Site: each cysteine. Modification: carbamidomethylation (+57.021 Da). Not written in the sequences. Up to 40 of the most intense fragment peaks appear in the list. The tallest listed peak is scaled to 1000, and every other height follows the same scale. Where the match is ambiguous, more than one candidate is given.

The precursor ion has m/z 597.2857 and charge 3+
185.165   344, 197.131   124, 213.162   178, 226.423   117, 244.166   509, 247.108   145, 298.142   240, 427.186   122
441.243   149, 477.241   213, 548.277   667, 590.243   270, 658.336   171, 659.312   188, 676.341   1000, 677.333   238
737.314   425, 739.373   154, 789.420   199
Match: PAEEYFYTIQATNSR
Probability: 99%
Calculated mass: 1788.8319 Da; Mass error: +1.9 ppm; Intensity explained: 64%; Protein: Fibronectin type-III domain-containing protein (RvY_05668-1, A0A1D1V1E8); Location: 462-476; Protein's organism: Ramazzottius varieornatus; Residues the ladder does not order: P1-E3, Y7-T8, T12-R15
Fragment annotation: 298.14: b3, 427.19: b4, 477.24: y4, 548.28: y5, 590.24: b5, 658.34: y6-18, 659.31: y6-17, 676.34: y6, 737.31: b6, 789.42: y7

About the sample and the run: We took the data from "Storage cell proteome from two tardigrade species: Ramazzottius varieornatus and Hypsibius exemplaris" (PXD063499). The study's record names Ramazzottius varieornatus and Hypsibius exemplaris. Two tardigrade species with different desiccation tolerance were compared by proteomics of their isolated storage cells, aiming to identify protein differences that could explain the tolerance disparity. Storage cells were isolated from starved adult animals of each species. Sample details: material: storage cells; treatment: starved 48 h. The proteins had been digested by trypsin. Precursors were fragmented using HCD; instrument: Orbitrap Exploris 480.